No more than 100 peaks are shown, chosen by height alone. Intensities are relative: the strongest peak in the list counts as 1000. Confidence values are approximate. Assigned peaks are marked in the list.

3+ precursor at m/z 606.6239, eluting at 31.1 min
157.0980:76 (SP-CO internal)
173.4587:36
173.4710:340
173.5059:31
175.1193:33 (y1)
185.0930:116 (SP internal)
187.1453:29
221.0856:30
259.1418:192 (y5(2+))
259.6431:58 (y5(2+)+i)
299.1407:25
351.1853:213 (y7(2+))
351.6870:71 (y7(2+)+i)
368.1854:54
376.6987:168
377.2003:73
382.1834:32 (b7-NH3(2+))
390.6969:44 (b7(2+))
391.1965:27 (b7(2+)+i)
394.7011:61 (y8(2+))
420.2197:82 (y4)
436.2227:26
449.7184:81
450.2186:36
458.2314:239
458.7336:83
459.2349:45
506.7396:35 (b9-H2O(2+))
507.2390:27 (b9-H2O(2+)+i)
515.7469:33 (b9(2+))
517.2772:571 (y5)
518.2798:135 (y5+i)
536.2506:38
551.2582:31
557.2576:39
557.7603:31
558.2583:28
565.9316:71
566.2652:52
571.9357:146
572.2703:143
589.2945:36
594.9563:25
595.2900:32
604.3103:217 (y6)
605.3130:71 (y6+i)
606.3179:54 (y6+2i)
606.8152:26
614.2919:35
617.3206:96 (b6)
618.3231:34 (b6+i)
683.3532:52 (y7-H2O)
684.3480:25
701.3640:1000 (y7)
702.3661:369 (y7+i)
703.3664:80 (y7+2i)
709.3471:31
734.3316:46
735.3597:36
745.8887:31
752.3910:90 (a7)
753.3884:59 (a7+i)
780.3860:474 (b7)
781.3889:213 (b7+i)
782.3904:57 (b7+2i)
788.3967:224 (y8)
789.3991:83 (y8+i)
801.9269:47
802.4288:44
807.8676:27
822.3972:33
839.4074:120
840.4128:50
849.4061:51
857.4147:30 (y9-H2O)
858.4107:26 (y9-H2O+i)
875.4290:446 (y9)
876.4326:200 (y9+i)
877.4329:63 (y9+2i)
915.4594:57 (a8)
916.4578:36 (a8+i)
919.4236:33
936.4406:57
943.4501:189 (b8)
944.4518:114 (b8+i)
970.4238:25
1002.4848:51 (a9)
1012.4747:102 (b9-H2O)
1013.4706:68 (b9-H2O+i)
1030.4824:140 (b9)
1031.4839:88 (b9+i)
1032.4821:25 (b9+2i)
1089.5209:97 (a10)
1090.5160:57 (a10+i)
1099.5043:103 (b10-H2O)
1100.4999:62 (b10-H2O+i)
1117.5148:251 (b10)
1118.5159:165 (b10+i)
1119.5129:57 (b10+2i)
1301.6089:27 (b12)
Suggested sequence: AGFRANYYSSPSPGSTR
Confidence: 99%
PTMs: none; Monoisotopic mass: 1816.8493 Da; Precursor mass error: +0.3 ppm; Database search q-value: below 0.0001; Order not fixed by the main ion series: A1-N6, G14-T16

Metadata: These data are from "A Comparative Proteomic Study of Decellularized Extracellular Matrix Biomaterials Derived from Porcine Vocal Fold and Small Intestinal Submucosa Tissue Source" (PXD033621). Sample organism: Sus scrofa. The study compares the proteomes of decellularized extracellular matrix (dECM) biomaterials from two porcine tissue sources. Native vocal fold tissue, vocal fold dECM, and a commercial small intestinal submucosa dECM were each analysed in six runs. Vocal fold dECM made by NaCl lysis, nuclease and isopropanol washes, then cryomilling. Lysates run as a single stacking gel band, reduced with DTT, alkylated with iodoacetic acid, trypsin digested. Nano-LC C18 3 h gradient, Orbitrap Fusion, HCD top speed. Sample conditions: material: vocal fold; treatment: decellularized. Digestion of the proteins employed trypsin. Instrument for these spectra: Orbitrap Fusion.